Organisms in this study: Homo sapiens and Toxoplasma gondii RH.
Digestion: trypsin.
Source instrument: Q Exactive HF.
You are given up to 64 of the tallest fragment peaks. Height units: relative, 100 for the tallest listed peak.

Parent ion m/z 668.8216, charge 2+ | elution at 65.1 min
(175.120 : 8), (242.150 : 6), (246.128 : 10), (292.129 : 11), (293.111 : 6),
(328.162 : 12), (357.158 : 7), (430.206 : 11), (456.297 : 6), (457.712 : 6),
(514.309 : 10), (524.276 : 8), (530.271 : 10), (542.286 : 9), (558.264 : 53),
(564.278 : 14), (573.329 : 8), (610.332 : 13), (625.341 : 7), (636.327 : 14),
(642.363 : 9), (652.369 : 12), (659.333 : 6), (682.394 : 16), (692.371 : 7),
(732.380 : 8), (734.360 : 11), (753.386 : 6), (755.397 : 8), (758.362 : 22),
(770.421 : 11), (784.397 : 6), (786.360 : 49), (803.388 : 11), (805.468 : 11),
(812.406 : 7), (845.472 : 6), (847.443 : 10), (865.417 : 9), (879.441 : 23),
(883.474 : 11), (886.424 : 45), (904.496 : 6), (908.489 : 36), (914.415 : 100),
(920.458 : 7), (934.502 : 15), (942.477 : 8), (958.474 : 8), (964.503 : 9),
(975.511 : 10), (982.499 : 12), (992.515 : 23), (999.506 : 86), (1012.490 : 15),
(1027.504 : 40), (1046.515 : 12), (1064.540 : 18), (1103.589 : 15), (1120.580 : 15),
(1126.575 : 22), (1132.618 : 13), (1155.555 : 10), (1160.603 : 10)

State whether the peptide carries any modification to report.
No, nothing to report.

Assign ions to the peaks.
914.42 is b8+; 999.51 is a9+; 558.26 is b5+; 786.36 is b7+; 886.42 is a8+; 1027.50 is b9+; 758.36 is a7+; 328.16 is b6++; 292.13 is y2-H2O+; 430.21 is b4+; 530.27 is a5+; 1155.56 is b10+; 357.16 is int. QPM; 457.71 is b8++; 293.11 is y2-NH3+

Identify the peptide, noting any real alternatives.
SRGEQPMQLQY
Confidence in the match: confident
Runners-up: none close

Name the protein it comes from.
Serine-threonine phosophatase 2C (BN1205_023920, A0A0F7UXX2, Toxoplasma gondii), residues 226 to 236.

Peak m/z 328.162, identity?
m/z 328.162: b6++, the first 6 residues (SRGEQP), charge 2+.

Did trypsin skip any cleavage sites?
The number of missed sites is 1: after R2.

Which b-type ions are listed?
b4, b5, b6, b7, b8, b9 and b10.